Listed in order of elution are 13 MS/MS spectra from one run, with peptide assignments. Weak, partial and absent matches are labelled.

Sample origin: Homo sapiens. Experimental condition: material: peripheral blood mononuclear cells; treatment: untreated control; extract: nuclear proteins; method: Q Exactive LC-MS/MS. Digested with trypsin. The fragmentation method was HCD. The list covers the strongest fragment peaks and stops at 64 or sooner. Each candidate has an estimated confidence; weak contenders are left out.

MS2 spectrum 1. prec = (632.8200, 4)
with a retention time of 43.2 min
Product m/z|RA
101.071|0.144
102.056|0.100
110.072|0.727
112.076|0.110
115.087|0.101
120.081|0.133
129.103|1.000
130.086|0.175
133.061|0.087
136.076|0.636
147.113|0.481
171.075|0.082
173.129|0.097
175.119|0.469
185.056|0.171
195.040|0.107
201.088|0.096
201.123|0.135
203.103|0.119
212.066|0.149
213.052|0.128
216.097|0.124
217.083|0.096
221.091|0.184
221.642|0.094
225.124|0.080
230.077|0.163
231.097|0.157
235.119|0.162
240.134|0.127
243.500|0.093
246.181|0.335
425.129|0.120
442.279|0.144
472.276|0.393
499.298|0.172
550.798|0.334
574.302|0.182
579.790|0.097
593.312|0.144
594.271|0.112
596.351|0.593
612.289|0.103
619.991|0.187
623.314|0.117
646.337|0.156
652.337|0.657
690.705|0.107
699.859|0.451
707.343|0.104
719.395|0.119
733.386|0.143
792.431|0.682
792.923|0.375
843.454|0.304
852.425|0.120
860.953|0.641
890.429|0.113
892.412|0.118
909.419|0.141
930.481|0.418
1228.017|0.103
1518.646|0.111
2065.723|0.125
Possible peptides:
1) DNTELPHHGKHRPEEGPPGPLGR selected as M+1 (confidence 90%)
PTMs: none | Calculated monoisotopic mass: 2526.2476 Da | Matched intensity: 44% | Protein match: Phosphatidylinositol 3,4,5-trisphosphate 5-phosphatase 1 (INPP5D, Q92835) | Precursor neutral mass: 2527.251 Da (M+1 peak)
Assigned peaks:
110.072 imm. H
792.431 y15 2+
652.337 y18 3+
860.953 y16 2+
596.351 y6
175.119 y1
699.859 y13 2+
619.991 y17 3+
574.302 y16 3+
499.298 y5
230.077 b2
235.119 int(PH)
231.097 int(TE)
212.066 b2-H2O
442.279 y4
909.419 b16-NH3 2+
213.052 b2-NH3
216.097 int(NT)
203.103 int(TE-CO)
612.289 b16 3+
102.056 imm. E
221.642 y4 2+

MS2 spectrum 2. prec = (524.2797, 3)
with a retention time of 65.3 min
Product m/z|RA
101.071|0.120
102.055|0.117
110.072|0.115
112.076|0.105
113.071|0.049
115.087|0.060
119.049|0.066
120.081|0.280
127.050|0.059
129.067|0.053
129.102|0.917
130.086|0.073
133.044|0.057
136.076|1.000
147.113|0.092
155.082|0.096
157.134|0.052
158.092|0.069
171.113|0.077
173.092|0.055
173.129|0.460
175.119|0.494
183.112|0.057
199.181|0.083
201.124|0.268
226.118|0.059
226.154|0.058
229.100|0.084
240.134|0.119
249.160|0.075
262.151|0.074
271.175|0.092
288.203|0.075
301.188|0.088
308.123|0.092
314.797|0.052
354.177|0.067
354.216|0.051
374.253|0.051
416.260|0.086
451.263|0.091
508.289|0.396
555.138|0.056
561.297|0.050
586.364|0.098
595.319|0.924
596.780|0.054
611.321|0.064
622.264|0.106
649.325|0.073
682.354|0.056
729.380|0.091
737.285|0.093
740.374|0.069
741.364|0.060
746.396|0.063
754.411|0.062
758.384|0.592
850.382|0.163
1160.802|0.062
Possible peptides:
1) EKNKEAIYSGYIR (confidence 99%)
PTMs: none | Calculated monoisotopic mass: 1569.8151 Da | Precursor mass error: +1.4 ppm | Matched intensity: 47% | Protein match: Structural maintenance of chromosomes flexible hinge domain-containing protein 1 (SMCHD1, A6NHR9) | Precursor neutral mass: 1569.817 Da
Assigned peaks:
136.076 imm. Y
595.319 y5
758.384 y6
175.119 y1
508.289 y4
240.134 b2-H2O
102.055 a1
271.175 y2-NH3
308.123 int(YSG)
451.263 y3
288.203 y2
158.092 y1-NH3
740.374 y6-H2O
354.177 b3-H2O
611.321 b5-H2O
741.364 y6-NH3
682.354 b6-H2O

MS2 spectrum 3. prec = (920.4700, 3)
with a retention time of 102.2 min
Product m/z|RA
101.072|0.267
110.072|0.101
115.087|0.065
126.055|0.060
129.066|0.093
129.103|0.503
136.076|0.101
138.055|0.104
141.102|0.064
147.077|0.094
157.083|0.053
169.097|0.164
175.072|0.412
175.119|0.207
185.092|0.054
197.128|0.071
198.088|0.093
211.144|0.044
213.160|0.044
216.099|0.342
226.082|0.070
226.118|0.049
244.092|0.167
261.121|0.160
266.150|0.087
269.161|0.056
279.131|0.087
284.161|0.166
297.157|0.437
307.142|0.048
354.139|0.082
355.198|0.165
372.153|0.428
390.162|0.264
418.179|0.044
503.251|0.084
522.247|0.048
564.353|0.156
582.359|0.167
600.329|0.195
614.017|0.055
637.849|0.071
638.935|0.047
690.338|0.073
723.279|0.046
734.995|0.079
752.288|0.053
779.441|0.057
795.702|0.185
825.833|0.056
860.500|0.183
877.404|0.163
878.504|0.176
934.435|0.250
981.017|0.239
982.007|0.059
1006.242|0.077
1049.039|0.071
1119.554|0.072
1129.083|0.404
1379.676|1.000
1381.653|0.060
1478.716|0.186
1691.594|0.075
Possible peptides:
1) SSSQIPAQPSVAKVPYGKGPSFNQER (confidence 90%)
PTMs: none | Calculated monoisotopic mass: 2758.4038 Da | Precursor mass error: -5.7 ppm | Matched intensity: 68% | Protein match: Protein PRRC2C (PRRC2C, Q9Y520) | Precursor neutral mass: 2758.388 Da
Assigned peaks:
1379.676 y12
297.157 int(PAQ)
372.153 b4-H2O
175.072 b2
1129.083 y21 2+
216.099 int(SQ)
101.072 imm. Q
390.162 b4
934.435 y8
981.017 y18 2+
175.119 y1
1478.716 y13
582.359 int(PSVAKV)
244.092 b3-H2O
284.161 int(PSV)
355.198 int(PSVA)
169.097 int(PA)
877.404 y7
261.121 int(PY)
136.076 imm. Y
147.077 a2
198.088 int(SQ-H2O)
266.150 int(PSV-H2O)
503.251 b5
690.338 y12 2+
1119.554 y10
197.128 int(VP)
141.102 int(PA-CO)
982.007 b20-NH3 2+
185.092 int(PS)
226.118 int(QP)
211.144 int(IP)

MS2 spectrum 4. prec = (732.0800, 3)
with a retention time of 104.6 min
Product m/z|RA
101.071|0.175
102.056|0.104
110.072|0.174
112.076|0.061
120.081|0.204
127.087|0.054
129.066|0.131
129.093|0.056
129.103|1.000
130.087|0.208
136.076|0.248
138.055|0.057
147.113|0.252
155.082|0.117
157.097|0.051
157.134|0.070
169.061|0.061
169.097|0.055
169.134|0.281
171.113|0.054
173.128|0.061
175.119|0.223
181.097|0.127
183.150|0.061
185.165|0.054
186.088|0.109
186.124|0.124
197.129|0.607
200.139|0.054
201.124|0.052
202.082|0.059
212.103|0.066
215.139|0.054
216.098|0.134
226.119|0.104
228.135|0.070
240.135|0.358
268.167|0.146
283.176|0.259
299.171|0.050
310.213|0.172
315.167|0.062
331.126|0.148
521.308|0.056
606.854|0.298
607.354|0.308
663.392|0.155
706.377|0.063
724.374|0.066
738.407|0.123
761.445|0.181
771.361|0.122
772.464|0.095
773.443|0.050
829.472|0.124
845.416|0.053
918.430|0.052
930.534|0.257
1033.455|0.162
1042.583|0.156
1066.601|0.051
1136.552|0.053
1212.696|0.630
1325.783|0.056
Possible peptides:
1) GSLGQGTAPVLPGKTGPTVTQVK selected as M+1 (confidence 90%)
PTMs: none | Calculated monoisotopic mass: 2192.2165 Da | Matched intensity: 50% | Protein match: Treacle protein (TCOF1, Q13428) | Precursor neutral mass: 2193.218 Da (M+1 peak)
Assigned peaks:
129.103 y1-H2O
1212.696 y12
240.135 b3-H2O
607.354 y12 2+ isotope
606.854 y12 2+
283.176 int(PGK)
930.534 y9
147.113 y1
130.087 y1-NH3
761.445 y15 2+
101.071 imm. Q
310.213 int(PVL)
663.392 y13 2+
268.167 int(APV)
829.472 y8
772.464 y7
315.167 b4
521.308 y10-NH3 2+
1325.783 y13
299.171 int(LGQ)

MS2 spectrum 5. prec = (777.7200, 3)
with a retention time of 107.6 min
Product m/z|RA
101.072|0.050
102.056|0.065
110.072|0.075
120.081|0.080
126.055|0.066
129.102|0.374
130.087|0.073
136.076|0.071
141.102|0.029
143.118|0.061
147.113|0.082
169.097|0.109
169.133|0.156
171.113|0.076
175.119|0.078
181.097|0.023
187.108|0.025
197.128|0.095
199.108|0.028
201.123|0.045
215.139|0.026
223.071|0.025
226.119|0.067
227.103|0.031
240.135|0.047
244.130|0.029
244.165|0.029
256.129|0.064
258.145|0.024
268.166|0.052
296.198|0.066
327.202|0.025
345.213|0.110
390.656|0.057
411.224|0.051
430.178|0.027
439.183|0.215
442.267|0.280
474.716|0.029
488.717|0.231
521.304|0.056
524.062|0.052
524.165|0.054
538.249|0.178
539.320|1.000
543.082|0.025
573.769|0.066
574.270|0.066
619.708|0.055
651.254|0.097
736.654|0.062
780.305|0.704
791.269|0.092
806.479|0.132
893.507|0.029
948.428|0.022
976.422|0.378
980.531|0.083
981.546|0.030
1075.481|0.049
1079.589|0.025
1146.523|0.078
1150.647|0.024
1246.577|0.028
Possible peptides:
1) (+42.01)-M(+15.99)PDEPEEPVVAVSSPAVPPPTK (confidence 90%)
PTMs: acetylation on the N-terminus and oxidation on M1 | Calculated monoisotopic mass: 2330.1352 Da | Precursor mass error: +1.3 ppm | Matched intensity: 43% | Protein match: Bromodomain-containing protein 4 (BRD4, O60885) | Precursor neutral mass: 2330.138 Da
Assigned peaks:
539.320 y5
129.102 y1-H2O
442.267 y4
439.183 int(PDEP)
806.479 y8
345.213 y3
980.531 y10
147.113 y1
130.087 y1-NH3
296.198 int(PVV)
102.056 imm. E
256.129 int(SPA)
521.304 y5-H2O
268.166 int(PAV)
240.135 int(AVS-H2O)
893.507 y9
327.202 y3-H2O
258.145 int(AVS)
1150.647 y12

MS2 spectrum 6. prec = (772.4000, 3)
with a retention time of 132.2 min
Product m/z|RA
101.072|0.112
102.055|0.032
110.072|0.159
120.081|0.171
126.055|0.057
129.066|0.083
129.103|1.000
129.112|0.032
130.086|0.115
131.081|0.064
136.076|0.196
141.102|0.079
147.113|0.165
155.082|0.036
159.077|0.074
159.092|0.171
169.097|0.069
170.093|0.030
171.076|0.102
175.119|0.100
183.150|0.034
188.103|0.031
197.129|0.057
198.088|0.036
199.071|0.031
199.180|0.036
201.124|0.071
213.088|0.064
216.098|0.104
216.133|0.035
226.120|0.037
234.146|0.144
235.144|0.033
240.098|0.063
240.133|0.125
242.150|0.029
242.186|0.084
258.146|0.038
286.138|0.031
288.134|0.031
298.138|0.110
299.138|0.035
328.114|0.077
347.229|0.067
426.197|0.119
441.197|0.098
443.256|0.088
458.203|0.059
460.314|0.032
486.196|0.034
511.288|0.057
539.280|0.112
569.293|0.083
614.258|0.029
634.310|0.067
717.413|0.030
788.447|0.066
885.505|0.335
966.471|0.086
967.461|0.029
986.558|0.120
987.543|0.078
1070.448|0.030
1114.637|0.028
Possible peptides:
1) QSTWEKPDDLKTPAEQLLSK selected as M+1 (confidence 90%)
PTMs: none | Calculated monoisotopic mass: 2313.1852 Da | Matched intensity: 59% | Protein match: Pre-mRNA-processing factor 40 homolog A (PRPF40A, O75400) | Precursor neutral mass: 2314.178 Da (M+1 peak)
Assigned peaks:
129.103 y1-H2O
885.505 y8
159.092 imm. W
147.113 y1
234.146 y2
986.558 y9
426.197 int(PAEQ)
130.086 y1-NH3
539.280 int(PAEQL)
101.072 a1
298.138 int(PAE)
216.098 b2
441.197 int(PDDL)
443.256 y8 2+
569.293 int(PDDLK)
328.114 int(PDD)
347.229 y3
788.447 y7
198.088 b2-H2O
216.133 y2-H2O
299.138 b3-H2O
486.196 b4-NH3
102.055 imm. E
460.314 y4
199.071 b2-NH3
188.103 a2
717.413 y6
1070.448 b9-NH3
614.258 b5-H2O

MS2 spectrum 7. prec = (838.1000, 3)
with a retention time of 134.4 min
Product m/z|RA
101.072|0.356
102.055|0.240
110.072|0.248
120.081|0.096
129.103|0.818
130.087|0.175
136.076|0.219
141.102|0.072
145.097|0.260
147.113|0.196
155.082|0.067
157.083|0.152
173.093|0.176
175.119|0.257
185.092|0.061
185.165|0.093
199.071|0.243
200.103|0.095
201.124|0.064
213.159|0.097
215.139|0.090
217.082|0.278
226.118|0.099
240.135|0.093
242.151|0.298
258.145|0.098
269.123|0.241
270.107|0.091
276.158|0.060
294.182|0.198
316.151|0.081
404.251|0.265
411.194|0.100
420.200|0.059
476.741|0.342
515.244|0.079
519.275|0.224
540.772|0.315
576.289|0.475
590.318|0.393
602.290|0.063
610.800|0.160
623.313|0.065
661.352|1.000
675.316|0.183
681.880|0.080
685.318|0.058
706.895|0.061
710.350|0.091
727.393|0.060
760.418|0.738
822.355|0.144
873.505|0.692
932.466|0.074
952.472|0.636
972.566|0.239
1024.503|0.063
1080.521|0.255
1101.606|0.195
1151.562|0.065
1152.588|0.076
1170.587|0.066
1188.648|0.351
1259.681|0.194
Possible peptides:
1) TAPPVTNN(+0.98)SEIQASEVLVAADKEK (confidence 35%)
2) TAPPVTN(+0.98)NSEIQASEVLVAADKEK (confidence 30%)
3) TAPPVTNNSEIQ(+0.98)ASEVLVAADKEK (confidence 20%)
4) TAPPVTNNSEIQASEVLVAADKEK selected as M+1 (confidence 15%)
Protein match: Msx2-interacting protein (SPEN, Q96T58) | Precursor neutral mass: 2511.278 Da
Assigned peaks (top candidate):
661.352 y6
129.103 y1-H2O
760.418 y7
873.505 y8
590.318 y5
101.072 imm. Q
1188.648 y11
242.151 a3
217.082 int(SE)
404.251 y3
145.097 a2
199.071 int(SE-H2O)
102.055 imm. E
972.566 y9
519.275 y4
294.182 int(PPV)
147.113 y1
1101.606 y10
1259.681 y12
173.093 b2
130.087 y1-NH3
258.145 y2-H2O
213.159 int(VL)
200.103 int(QA)
185.165 int(VL-CO)
316.151 int(SEV)
155.082 b2-H2O
1170.587 y22 2+
201.124 int(VT)
276.158 y2

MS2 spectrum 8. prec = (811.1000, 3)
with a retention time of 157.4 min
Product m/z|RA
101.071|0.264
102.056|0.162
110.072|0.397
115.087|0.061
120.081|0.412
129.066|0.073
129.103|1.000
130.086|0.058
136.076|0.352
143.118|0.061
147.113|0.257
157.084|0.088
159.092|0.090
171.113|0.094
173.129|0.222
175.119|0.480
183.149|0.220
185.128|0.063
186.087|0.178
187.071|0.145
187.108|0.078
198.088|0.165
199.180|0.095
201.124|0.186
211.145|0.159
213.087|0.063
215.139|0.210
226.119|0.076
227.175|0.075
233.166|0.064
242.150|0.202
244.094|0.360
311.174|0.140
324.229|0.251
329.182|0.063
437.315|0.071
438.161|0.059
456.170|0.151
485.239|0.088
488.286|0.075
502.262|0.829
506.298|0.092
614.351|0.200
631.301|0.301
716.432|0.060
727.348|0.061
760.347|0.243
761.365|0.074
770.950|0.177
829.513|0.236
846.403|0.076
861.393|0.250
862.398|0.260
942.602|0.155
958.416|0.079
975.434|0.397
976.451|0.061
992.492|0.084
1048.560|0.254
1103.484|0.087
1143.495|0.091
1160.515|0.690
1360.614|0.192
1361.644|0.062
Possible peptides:
1) LTKYPLLLQSIGQNTEEPTER selected as M+1 (confidence 90%)
PTMs: none | Calculated monoisotopic mass: 2429.2802 Da | Matched intensity: 49% | Protein match: Rho guanine nucleotide exchange factor 1 (ARHGEF1, Q92888) | Precursor neutral mass: 2430.278 Da (M+1 peak)
Assigned peaks:
502.262 y4
1160.515 y10
175.119 y1
975.434 y8
136.076 imm. Y
631.301 y5
101.071 imm. Q
862.398 y7 isotope
324.229 int(PLL)
861.393 y7
760.347 y6
829.513 b7
215.139 b2
1360.614 y12
102.056 imm. E
942.602 b8
506.298 b4
1143.495 y10-NH3
485.239 y4-NH3
1103.484 y9
958.416 y8-NH3
488.286 b4-H2O
437.315 int(PLLL)
329.182 int(LQS)
716.432 b6

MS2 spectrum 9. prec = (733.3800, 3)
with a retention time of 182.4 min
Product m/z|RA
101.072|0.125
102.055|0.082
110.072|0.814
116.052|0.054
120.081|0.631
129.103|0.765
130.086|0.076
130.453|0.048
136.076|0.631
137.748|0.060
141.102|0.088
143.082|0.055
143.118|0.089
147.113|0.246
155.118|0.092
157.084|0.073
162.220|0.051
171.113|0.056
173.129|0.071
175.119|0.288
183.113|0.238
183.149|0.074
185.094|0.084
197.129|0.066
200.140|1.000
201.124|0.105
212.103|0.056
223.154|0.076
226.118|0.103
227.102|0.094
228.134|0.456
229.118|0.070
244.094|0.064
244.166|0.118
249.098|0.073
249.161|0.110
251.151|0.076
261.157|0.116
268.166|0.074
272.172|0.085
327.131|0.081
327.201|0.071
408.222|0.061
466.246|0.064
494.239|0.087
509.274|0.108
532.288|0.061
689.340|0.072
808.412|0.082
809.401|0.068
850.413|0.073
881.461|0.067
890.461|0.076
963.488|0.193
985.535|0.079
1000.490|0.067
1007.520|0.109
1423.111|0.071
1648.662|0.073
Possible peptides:
1) NLVEQHIQ(+0.98)DIVVHYTFNK (confidence 55%)
2) NLVEQ(+0.98)HIQDIVVHYTFNK (confidence 40%)
The site of the modification is ambiguous.
Protein match: Dolichyl-diphosphooligosaccharide--protein glycosyltransferase subunit 1 (RPN1, P04843) | Precursor neutral mass: 2197.118 Da
Assigned peaks (top candidate):
200.140 a2
110.072 imm. H
129.103 y1-H2O
136.076 imm. Y
120.081 imm. F
228.134 b2
147.113 y1
963.488 b8
101.072 imm. Q
261.157 y2
1007.520 y8
509.274 y4
201.124 int(VE-CO)
494.239 int(VEQH)
102.055 imm. E
890.461 y7-H2O
251.151 int(HI)
223.154 int(HI-CO)
130.086 y1-NH3
327.201 b3
229.118 int(VE)
809.401 y6
408.222 y3

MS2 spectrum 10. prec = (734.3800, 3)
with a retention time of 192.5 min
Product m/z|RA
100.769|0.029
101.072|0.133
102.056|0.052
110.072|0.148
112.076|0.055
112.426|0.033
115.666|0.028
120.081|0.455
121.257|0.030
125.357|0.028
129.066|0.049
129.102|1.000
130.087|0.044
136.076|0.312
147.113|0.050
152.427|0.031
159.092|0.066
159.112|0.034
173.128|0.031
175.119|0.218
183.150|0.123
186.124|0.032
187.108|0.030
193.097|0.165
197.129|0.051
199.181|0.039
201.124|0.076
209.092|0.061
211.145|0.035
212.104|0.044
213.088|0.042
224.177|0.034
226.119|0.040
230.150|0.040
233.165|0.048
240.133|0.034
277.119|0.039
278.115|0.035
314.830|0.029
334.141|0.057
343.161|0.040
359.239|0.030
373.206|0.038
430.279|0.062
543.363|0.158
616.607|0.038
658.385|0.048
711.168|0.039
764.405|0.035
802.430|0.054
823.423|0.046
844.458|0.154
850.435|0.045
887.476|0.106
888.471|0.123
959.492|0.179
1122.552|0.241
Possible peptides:
1) KLGEFFQTKYDWDLLAAR (confidence 90%)
PTMs: none | Calculated monoisotopic mass: 2200.1317 Da | Precursor mass error: -6.1 ppm | Matched intensity: 42% | Protein match: 116 kDa U5 small nuclear ribonucleoprotein component (EFTUD2, Q15029) | Precursor neutral mass: 2200.118 Da
Assigned peaks:
120.081 imm. F
136.076 imm. Y
1122.552 y9
175.119 y1
959.492 y8
543.363 y5
844.458 y7
101.072 imm. Q
159.092 imm. W
430.279 y4
334.141 int(GEF)
102.056 imm. E
658.385 y6
850.435 b7
224.177 b2-H2O

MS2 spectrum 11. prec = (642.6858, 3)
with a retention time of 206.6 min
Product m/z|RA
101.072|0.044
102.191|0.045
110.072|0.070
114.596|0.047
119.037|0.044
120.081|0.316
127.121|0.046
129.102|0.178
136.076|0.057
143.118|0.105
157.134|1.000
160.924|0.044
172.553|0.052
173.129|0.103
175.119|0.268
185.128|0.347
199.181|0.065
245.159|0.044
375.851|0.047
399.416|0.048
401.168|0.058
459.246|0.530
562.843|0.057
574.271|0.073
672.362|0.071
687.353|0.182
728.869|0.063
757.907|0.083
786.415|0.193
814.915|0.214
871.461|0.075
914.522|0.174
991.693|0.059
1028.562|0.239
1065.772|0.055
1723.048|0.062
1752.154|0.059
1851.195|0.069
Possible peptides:
1) AILN(+0.98)GIDSINKVLDHFR (confidence 98%)
PTMs: deamidation on N4 | Calculated monoisotopic mass: 1925.0371 Da | Precursor mass error: -0.8 ppm | Matched intensity: 72% | Protein match: Structural maintenance of chromosomes protein 3 (SMC3, Q9UQE7) | Precursor neutral mass: 1925.036 Da
Assigned peaks:
157.134 a2
459.246 y3
185.128 b2
120.081 imm. F
175.119 y1
1028.562 y8
814.915 y14 2+
786.415 y6
687.353 y5
914.522 y7
871.461 y15 2+
574.271 y4
672.362 y11 2+
110.072 imm. H
401.168 int(N(+0.98)GID)

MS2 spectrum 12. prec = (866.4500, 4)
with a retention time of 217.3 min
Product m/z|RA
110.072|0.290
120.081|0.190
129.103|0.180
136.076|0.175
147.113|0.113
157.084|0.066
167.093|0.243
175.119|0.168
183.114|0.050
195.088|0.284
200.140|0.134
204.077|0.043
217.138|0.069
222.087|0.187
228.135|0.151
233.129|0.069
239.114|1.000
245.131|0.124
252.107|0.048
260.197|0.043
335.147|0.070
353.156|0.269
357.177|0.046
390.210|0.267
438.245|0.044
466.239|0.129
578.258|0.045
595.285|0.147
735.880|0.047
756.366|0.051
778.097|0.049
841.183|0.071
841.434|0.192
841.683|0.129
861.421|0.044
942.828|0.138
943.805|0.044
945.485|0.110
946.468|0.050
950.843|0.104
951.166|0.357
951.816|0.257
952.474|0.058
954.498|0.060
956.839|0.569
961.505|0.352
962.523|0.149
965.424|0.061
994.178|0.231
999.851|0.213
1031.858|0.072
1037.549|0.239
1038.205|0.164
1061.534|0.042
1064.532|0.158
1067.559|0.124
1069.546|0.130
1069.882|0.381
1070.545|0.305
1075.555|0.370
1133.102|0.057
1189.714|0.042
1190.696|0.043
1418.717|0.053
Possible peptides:
1) THNLEPYFESFINNLRRRVDQLKSDQSR (confidence 90%)
PTMs: none | Calculated monoisotopic mass: 3461.7552 Da | Precursor mass error: +4.5 ppm | Matched intensity: 53% | Protein match: Keratin, type II cytoskeletal 1 (KRT1, P04264) | Precursor neutral mass: 3461.771 Da
Assigned peaks:
239.114 b2
956.839 y23 3+
1075.555 y26 3+
961.505 y8
110.072 imm. H
353.156 b3
390.210 y3
1037.549 y25 3+
999.851 y24 3+
841.434 y27 4+ isotope
120.081 imm. F
136.076 imm. Y
175.119 y1
228.135 int(NL)
595.285 b5
200.140 int(NL-CO)
466.239 b4
841.683 y27 4+ 2nd isotope
841.183 y27 4+
335.147 b3-H2O
778.097 y19 3+
252.107 int(HN)
357.177 int(NLE)
578.258 b5-NH3
438.245 a4

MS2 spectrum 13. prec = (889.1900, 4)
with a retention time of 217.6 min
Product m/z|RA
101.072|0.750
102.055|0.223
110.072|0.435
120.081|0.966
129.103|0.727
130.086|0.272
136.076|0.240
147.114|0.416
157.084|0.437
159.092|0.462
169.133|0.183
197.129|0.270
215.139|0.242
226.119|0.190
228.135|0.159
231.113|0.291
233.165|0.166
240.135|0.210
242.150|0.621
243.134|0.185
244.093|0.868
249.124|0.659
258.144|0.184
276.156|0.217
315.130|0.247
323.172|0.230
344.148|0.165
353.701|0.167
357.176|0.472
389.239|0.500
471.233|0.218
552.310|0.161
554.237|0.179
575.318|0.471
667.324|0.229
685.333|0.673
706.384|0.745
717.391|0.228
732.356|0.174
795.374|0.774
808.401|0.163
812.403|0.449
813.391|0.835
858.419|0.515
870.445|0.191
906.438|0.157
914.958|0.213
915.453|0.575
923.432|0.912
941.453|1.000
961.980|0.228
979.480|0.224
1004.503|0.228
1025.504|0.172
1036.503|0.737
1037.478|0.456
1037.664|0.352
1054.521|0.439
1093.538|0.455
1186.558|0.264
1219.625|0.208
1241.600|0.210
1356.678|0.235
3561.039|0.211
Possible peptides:
1) EFASHLQQLQDALNELTEEHSKATQEWLEK selected as M+1 (confidence 85%)
PTMs: none | Calculated monoisotopic mass: 3551.7169 Da | Matched intensity: 75% | Protein match: Nuclear mitotic apparatus protein 1 (NUMA1, Q14980) | Precursor neutral mass: 3552.731 Da (M+1 peak)
Assigned peaks:
941.453 b8
120.081 imm. F
923.432 b8-H2O
244.093 int(QD)
813.391 b7
795.374 b7-H2O
101.072 imm. Q
1036.503 y17 2+
129.103 y1-H2O
685.333 b6
249.124 a2
242.150 int(LQ)
915.453 y7-H2O
858.419 y14 2+
389.239 y3
357.176 int(LQD)
575.318 y4
159.092 imm. W
1054.521 b9
110.072 imm. H
147.114 y1
130.086 y1-NH3
197.129 int(LT-H2O)
315.130 int(QDA)
215.139 int(LT)
1356.678 y11
667.324 b6-H2O
1004.503 y8
979.480 y16 2+
102.055 a1
471.233 b8 2+
276.156 y2
914.958 y15 2+
1241.600 y21-NH3 2+
1219.625 y10
243.134 int(EL)
258.144 y2-H2O
554.237 b5-H2O
732.356 b13-H2O 2+
1025.504 b18-H2O 2+
228.135 int(LN)
906.438 y15-NH3 2+